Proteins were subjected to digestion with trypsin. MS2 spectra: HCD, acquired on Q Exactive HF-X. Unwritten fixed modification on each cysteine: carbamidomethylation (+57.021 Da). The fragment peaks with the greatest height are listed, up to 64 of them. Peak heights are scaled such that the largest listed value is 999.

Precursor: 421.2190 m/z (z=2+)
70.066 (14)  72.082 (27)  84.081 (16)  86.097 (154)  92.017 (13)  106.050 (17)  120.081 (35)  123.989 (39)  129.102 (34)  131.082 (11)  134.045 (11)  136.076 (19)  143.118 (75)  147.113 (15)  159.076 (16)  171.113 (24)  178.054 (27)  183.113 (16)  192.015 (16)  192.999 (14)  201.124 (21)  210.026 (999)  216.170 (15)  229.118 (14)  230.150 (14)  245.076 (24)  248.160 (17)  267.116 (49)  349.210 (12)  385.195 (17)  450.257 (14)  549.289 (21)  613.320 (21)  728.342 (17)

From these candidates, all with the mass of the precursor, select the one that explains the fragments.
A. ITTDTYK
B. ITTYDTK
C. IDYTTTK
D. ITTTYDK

The answer is C.

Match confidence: 99%
What each peak is:
ion	m/z
imm. K-NH3	84.081
imm. L/I	86.097
y1-H2O	129.102
imm. Y	136.076
y1	147.113
a2	201.124
b2	229.118
y2-H2O	230.150
y2	248.160
y3	349.210
y4	450.257
y5	613.320
y6	728.342